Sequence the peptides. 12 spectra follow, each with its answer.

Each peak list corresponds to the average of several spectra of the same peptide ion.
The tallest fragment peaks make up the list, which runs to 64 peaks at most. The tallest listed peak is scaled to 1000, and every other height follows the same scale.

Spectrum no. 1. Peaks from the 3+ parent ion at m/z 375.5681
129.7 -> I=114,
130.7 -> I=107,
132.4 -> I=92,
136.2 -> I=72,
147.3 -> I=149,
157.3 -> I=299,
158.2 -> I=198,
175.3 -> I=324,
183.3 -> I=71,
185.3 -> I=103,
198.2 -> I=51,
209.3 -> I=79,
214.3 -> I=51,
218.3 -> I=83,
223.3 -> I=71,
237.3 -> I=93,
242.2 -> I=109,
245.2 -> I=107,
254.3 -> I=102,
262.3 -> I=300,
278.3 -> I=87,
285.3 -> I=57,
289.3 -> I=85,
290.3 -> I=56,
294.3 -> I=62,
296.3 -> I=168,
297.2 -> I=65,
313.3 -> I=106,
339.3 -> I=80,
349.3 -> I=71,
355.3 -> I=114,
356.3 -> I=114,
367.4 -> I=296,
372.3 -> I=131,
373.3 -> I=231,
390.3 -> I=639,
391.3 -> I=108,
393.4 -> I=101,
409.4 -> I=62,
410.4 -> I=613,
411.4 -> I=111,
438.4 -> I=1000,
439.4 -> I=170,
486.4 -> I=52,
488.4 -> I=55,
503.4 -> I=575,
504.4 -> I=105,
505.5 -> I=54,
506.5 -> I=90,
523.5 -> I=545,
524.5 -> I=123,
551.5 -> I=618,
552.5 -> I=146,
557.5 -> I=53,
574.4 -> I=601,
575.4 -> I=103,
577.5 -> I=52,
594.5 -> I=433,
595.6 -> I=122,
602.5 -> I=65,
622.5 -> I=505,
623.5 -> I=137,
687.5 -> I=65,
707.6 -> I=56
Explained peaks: 175.3 = y(1); 262.3 = y(2); 390.3 = y(3); 503.4 = y(4); 574.4 = y(5); 687.5 = y(6); 254.3 = b(2); 367.4 = b(3); 438.4 = b(4); 551.5 = b(5); 622.5 = b(6); 245.2 = y(2)-NH3; 372.3 = y(3)-H2O; 373.3 = y(3)-NH3; 486.4 = y(4)-NH3; 349.3 = b(3)-H2O; 339.3 = a(3); 410.4 = a(4); 391.3 = y(3) isotope; 439.4 = b(4) isotope; 504.4 = y(4) isotope; 552.5 = b(5) isotope; 575.4 = y(5) isotope; 623.5 = b(6) isotope
Best match: RPLALALQSR - 99%
Molecular formula: C49H89N17O13; Matched intensity: 61%

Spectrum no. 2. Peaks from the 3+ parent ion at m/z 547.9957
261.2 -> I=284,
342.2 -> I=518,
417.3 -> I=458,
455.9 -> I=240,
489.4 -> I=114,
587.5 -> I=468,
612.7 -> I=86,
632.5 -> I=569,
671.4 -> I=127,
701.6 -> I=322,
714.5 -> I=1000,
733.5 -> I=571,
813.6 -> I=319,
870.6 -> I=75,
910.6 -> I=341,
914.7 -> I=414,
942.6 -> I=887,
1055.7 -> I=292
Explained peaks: 587.5 = y(5); 813.6 = y(7); 910.6 = y(8); 455.9 = y(8)++; 417.3 = b(3); 942.6 = b(8); 1055.7 = b(9); 714.5 = b(6)-H2O
Best match: RFLVDTPILFVPPK - 90%
Molecular formula: C81H128N18O18; Matched intensity: 57%

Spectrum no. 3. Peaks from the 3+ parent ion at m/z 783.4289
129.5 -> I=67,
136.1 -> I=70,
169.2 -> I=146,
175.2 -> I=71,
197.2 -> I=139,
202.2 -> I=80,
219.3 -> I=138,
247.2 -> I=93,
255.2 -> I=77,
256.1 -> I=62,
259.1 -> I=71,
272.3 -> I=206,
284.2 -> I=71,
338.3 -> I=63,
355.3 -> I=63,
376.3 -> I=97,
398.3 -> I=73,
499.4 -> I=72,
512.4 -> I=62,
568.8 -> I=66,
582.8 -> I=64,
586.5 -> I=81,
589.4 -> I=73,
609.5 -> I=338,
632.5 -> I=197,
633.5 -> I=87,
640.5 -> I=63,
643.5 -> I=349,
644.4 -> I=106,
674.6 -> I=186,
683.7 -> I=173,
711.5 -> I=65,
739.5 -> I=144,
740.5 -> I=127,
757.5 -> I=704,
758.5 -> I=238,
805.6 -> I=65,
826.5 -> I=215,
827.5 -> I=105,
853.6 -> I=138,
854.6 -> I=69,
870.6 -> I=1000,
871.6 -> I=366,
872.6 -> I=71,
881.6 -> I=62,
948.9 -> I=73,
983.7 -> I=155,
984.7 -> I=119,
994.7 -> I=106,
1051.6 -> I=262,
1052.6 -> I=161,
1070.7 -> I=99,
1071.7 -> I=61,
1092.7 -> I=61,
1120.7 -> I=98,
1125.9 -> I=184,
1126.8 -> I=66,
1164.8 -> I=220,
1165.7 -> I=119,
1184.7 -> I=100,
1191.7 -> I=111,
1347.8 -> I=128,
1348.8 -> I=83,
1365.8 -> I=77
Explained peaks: 175.2 = y(1); 272.3 = y(2); 499.4 = y(4); 586.5 = y(5); 643.5 = y(6); 757.5 = y(7); 870.6 = y(8); 983.7 = y(9); 1070.7 = y(10); 1184.7 = y(11); 805.6 = y(16)++; 247.2 = b(2); 376.3 = b(3); 739.5 = b(6); 826.5 = b(7); 994.7 = b(9); 1164.8 = b(11); 1365.8 = b(13); 683.7 = b(13)++; 255.2 = y(2)-NH3; 1347.8 = b(13)-H2O; 674.6 = b(13)-H2O++; 219.3 = a(2); 853.6 = b(16)++ or y(8)-NH3; 1051.6 = b(10) or y(20)++; 644.4 = y(6) isotope; 758.5 = y(7) isotope; 827.5 = b(7) isotope; 871.6 = y(8) isotope; 984.7 = y(9) isotope; 1071.7 = y(10) isotope; 1165.7 = b(11) isotope; 1348.8 = b(13)-H2O isotope
Best match: VFELLHSPAGINSIINGSNLPR - 99%
Molecular formula: C105H170N30O31; Matched intensity: 67%

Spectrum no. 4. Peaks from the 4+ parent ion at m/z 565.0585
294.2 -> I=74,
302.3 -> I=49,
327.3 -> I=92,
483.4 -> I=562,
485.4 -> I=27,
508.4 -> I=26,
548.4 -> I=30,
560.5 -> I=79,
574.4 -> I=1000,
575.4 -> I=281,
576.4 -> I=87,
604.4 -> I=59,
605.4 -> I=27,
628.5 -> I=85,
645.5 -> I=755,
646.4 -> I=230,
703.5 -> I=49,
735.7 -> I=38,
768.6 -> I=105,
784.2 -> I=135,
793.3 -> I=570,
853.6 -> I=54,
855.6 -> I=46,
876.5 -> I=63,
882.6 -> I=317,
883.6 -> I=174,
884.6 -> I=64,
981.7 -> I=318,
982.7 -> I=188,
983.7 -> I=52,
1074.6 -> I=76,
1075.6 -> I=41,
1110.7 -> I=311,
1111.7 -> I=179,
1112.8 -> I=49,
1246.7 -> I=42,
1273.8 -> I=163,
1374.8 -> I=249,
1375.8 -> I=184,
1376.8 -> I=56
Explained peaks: 768.6 = y(7); 882.6 = y(8); 981.7 = y(9); 1110.7 = y(10); 1273.8 = y(11); 1374.8 = y(12); 793.3 = y(14)++; 327.3 = b(3); 628.5 = y(11)-H2O++; 735.7 = y(13)-H2O++; 784.2 = y(14)-H2O++; 645.5 = a(6); 855.6 = a(8); 574.4 = b(5) or b(10)++; 982.7 = y(9) isotope; 1111.7 = y(10) isotope
Best match: RGISC[Carbamidomethyl]VPITYEVNLRPTPGK - 90%
Molecular formula: C99H165N29O29S; Matched intensity: 65%

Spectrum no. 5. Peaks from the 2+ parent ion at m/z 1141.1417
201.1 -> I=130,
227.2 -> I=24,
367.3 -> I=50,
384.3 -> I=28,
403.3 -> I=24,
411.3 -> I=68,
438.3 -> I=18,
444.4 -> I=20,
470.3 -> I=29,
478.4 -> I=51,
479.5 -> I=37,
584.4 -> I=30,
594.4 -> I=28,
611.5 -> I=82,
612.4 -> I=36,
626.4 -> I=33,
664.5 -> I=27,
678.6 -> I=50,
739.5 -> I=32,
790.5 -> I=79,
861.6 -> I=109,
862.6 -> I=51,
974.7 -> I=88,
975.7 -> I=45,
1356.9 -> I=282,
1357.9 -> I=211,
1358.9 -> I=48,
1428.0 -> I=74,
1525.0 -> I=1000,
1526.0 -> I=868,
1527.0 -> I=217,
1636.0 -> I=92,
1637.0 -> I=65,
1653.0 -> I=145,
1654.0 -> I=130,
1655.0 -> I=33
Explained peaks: 478.4 = y(4); 790.5 = y(8); 861.6 = y(9); 974.7 = y(10); 1356.9 = y(14); 1428.0 = y(15); 1525.0 = y(16); 1653.0 = y(17); 201.1 = b(2); 1636.0 = y(17)-NH3; 411.3 = b(4)-H2O; 611.5 = b(6)-H2O; 739.5 = b(7)-H2O; 862.6 = y(9) isotope; 975.7 = y(10) isotope; 1357.9 = y(14) isotope; 1526.0 = y(16) isotope; 1637.0 = y(17)-NH3 isotope; 1654.0 = y(17) isotope
Best match: SLLDSIQPAPTALLALGAATTTR - 90%
Molecular formula: C100H173N27O33; Matched intensity: 83%

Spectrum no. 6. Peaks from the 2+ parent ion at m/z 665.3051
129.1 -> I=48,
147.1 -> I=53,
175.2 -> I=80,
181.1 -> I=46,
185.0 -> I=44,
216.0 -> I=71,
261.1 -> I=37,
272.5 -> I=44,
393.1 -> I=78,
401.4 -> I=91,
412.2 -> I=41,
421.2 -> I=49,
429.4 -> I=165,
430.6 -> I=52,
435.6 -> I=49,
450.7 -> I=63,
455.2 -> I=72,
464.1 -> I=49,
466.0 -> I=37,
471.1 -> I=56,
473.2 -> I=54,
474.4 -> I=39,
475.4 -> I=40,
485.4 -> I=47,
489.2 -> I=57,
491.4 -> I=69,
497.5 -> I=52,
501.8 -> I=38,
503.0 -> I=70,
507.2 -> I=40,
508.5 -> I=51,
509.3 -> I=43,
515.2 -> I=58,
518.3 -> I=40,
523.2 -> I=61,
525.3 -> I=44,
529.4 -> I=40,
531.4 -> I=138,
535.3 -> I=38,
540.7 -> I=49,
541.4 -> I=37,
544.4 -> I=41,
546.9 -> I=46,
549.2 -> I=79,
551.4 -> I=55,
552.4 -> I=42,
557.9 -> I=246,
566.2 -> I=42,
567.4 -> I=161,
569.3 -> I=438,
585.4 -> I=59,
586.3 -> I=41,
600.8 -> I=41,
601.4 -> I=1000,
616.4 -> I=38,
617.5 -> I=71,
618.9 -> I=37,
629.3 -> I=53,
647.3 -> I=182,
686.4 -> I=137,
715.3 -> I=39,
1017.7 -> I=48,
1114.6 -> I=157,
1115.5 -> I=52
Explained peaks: 147.1 = y(1); 261.1 = y(2); 429.4 = y(4); 544.4 = y(5); 715.3 = y(7); 1114.6 = y(11); 557.9 = y(11)++; 216.0 = b(2); 129.1 = y(1)-H2O; 412.2 = y(4)-NH3; 473.2 = a(5); 430.6 = y(4) isotope; 1115.5 = y(11) isotope
Best match: SQPSTNGNDPANK - 90%
Molecular formula: C52H84N18O23; Matched intensity: 19%

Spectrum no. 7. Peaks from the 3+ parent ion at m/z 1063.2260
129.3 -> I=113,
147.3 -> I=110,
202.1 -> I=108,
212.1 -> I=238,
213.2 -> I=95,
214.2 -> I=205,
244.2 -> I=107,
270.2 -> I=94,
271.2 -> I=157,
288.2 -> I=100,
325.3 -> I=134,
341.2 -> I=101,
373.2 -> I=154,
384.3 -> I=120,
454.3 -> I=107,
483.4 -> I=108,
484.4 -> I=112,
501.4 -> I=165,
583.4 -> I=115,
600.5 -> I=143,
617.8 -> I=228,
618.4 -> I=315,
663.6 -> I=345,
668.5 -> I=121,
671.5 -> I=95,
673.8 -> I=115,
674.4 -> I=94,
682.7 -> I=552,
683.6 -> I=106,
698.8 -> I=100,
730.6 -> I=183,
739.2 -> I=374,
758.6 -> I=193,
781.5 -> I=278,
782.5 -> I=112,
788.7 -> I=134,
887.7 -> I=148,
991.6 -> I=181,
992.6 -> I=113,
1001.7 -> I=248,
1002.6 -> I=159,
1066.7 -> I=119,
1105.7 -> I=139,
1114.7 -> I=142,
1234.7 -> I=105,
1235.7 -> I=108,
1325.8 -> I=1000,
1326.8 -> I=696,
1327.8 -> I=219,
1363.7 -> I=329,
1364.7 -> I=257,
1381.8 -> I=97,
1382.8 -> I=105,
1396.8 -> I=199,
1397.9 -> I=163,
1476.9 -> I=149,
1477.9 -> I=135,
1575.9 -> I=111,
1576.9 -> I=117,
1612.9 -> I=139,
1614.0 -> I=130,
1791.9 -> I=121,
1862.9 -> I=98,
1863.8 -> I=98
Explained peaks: 147.3 = y(1); 373.2 = y(3); 501.4 = y(4); 600.5 = y(5); 671.5 = y(6); 758.6 = y(7); 1001.7 = y(9); 1114.7 = y(10); 1325.8 = y(12); 663.6 = y(12)++; 1396.8 = y(13); 1612.9 = y(15); 202.1 = b(2); 618.4 = b(5); 781.5 = b(6); 991.6 = b(8); 1105.7 = b(9); 1234.7 = b(10); 1363.7 = b(11); 682.7 = b(11)++; 1476.9 = b(12); 739.2 = b(12)++; 1575.9 = b(13); 788.7 = b(13)++; 1791.9 = b(15); 1862.9 = b(16); 483.4 = y(4)-H2O; 484.4 = y(4)-NH3; 583.4 = y(5)-NH3; 887.7 = y(8) or b(15)-H2O++; 782.5 = b(6) isotope; 992.6 = b(8) isotope; 1002.6 = y(9) isotope; 1326.8 = y(12) isotope; 1364.7 = b(11) isotope; 1397.9 = y(13) isotope; 1477.9 = b(12) isotope; 1576.9 = b(13) isotope; 1614.0 = y(15) isotope; 1863.8 = b(16) isotope
Best match: SNFLRYPLNEELVSEAPNINESAVQLIK - 99%
Molecular formula: C142H227N37O46; Matched intensity: 73%; From protein: Sulfite reductase [ferredoxin], chloroplastic (SIR, O23813); Residues: 74-101

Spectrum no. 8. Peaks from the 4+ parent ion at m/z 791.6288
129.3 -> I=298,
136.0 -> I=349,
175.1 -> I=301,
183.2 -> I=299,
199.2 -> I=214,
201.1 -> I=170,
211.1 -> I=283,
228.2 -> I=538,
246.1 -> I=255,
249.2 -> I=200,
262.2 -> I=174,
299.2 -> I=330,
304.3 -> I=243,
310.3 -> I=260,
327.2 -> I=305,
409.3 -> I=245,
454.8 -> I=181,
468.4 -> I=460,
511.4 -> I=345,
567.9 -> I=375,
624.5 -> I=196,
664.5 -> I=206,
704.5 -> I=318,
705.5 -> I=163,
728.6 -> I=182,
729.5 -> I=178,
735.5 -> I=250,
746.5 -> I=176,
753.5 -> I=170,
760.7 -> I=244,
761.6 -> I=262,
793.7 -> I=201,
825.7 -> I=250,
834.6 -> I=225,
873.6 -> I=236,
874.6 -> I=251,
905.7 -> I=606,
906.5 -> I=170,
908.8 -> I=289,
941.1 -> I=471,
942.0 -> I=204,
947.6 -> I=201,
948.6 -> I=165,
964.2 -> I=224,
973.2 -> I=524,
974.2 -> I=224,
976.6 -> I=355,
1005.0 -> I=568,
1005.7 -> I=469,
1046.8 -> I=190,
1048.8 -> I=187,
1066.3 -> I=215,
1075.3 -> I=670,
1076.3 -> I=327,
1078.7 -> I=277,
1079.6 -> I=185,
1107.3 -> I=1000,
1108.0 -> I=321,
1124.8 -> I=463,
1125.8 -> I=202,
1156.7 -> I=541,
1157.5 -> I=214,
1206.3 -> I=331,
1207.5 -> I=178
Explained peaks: 175.1 = y(1); 468.4 = y(3); 746.5 = y(5); 704.5 = y(11)++; 825.7 = y(13)++; 941.1 = y(15)++; 976.6 = y(16)++; 1005.0 = y(17)++; 1107.3 = y(19)++; 1156.7 = y(20)++; 1206.3 = y(21)++; 874.6 = y(23)+++; 246.1 = b(3); 753.5 = b(8); 228.2 = b(3)-H2O; 327.2 = b(4)-H2O; 735.5 = b(8)-H2O; 834.6 = b(9)-H2O; 905.7 = y(14)++ or b(19)-H2O++; 1078.7 = y(18)++ or b(22)++; 136.0 = imm. Y
Best match: SGTVPTPLVVGFGAAC[Carbamidomethyl]EIAAQEM[Oxidation]DYDHRR - 99%
Molecular formula: C135H211N39O45S2; Matched intensity: 42%

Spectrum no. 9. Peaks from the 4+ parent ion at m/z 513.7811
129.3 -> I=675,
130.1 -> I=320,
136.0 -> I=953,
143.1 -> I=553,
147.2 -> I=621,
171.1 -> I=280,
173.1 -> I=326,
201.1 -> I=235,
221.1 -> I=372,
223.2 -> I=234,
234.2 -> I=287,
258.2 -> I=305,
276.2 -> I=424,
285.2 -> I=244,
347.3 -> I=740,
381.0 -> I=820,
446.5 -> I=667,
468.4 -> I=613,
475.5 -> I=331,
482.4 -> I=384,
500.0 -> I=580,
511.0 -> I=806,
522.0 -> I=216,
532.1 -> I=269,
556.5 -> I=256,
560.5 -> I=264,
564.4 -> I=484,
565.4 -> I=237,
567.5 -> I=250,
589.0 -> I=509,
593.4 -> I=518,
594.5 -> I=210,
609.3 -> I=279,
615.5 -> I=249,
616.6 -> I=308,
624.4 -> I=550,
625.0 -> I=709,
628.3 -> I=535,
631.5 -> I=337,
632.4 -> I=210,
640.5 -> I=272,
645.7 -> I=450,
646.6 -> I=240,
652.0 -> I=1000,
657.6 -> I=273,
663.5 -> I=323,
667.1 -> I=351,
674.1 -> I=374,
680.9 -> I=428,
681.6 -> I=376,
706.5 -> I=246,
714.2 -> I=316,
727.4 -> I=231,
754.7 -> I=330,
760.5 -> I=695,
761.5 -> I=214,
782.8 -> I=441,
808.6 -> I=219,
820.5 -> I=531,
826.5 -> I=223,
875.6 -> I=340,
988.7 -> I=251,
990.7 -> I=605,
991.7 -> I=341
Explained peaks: 147.2 = y(1); 276.2 = y(2); 347.3 = y(3); 446.5 = y(4); 593.4 = y(5); 706.5 = y(6); 820.5 = y(7); 990.7 = y(9); 564.4 = y(10)++; 657.6 = y(12)++; 714.2 = y(13)++; 782.8 = y(14)++; 522.0 = y(14)+++; 628.3 = y(17)+++; 652.0 = y(18)+++; 171.1 = b(2); 826.5 = b(8); 532.1 = b(10)++; 560.5 = b(11)++; 674.1 = b(13)++; 808.6 = b(8)-H2O; 609.3 = y(16)+++ or b(6)-NH3; 594.5 = y(5) isotope; 991.7 = y(9) isotope
Best match: VAGNFHISVHGLNIFVAEK - 99%
Molecular formula: C95H146N26O25; Matched intensity: 38%

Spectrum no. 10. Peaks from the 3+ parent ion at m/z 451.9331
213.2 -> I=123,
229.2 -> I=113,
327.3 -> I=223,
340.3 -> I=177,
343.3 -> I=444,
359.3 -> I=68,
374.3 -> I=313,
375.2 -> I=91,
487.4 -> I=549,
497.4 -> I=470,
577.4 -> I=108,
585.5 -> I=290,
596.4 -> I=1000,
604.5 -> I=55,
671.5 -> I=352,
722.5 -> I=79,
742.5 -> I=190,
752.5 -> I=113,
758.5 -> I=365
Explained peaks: 374.3 = y(3); 487.4 = y(4); 671.5 = y(6); 758.5 = y(7); 596.4 = b(6); 604.5 = b(12)++; 229.2 = y(2)-NH3; 327.3 = y(6)-H2O++; 752.5 = b(8)-H2O; 343.3 = a(3); 497.4 = a(5); 742.5 = a(8); 375.2 = y(3) isotope
Best match: RTLPGASSPLQVK - 90%
Molecular formula: C59H104N18O18; Matched intensity: 84%

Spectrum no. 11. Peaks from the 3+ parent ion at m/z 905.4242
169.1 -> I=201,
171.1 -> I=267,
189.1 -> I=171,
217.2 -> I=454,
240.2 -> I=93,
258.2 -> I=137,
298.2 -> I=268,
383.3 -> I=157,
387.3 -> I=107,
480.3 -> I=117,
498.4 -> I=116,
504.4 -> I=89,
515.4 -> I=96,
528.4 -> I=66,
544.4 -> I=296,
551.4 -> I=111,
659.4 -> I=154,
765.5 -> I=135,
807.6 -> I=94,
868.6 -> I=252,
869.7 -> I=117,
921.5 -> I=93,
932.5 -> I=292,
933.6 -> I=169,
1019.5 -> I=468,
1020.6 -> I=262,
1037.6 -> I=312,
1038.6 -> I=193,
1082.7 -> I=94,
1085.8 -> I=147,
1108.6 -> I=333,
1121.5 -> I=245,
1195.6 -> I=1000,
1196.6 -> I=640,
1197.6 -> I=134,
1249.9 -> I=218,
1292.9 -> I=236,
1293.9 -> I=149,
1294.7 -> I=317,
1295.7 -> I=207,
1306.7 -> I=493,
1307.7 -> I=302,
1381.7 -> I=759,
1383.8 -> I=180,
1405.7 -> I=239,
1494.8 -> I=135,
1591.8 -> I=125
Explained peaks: 544.4 = y(4); 659.4 = y(5); 932.5 = y(8); 1019.5 = y(9); 1306.7 = y(12); 1405.7 = y(13); 1591.8 = y(14); 1085.8 = y(19)++; 1249.9 = y(23)++; 217.2 = b(2); 387.3 = b(4); 528.4 = b(6)-NH3; 189.1 = a(2); 933.6 = y(8) isotope; 1020.6 = y(9) isotope; 1307.7 = y(12) isotope
Best match: TDLGASVLNDHWVSVTSGSEDYSFK - 90%
Molecular formula: C119H176N30O43; Matched intensity: 35%

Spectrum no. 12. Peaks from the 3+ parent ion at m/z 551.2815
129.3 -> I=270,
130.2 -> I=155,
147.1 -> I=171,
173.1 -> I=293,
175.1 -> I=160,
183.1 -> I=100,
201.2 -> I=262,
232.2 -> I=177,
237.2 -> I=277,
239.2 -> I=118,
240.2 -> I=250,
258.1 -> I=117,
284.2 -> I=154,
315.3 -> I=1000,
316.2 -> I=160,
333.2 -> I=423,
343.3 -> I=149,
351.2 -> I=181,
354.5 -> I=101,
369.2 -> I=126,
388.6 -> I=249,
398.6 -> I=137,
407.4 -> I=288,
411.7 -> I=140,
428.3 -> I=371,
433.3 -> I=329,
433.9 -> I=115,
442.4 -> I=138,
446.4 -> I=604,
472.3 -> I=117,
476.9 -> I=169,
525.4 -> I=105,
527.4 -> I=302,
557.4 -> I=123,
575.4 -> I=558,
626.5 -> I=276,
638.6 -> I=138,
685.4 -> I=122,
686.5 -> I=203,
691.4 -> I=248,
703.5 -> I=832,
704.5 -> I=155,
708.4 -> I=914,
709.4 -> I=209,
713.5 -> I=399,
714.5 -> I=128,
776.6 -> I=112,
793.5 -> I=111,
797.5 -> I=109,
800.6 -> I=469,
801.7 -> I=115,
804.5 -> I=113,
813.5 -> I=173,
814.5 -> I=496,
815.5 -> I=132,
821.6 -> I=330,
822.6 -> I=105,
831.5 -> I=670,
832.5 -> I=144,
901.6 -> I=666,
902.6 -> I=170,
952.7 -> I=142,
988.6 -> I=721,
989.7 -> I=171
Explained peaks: 175.1 = y(1); 232.2 = y(2); 333.2 = y(3); 446.4 = y(4); 575.4 = y(5); 703.5 = y(6); 831.5 = y(7); 237.2 = b(2); 351.2 = b(3); 821.6 = b(7); 315.3 = y(3)-H2O; 428.3 = y(4)-H2O; 685.4 = y(6)-H2O; 813.5 = y(7)-H2O; 691.4 = b(6)-NH3; 708.4 = b(6) or y(12)++; 704.5 = y(6) isotope; 822.6 = b(7) isotope; 832.5 = y(7) isotope
Best match: VHNWNGIQQEITGR - 99%
Molecular formula: C71H110N24O22; Matched intensity: 44%

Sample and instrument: Source organism: Zea mays. Fragmentation technique: HCD. Fragment tolerance: 0.5 m/z.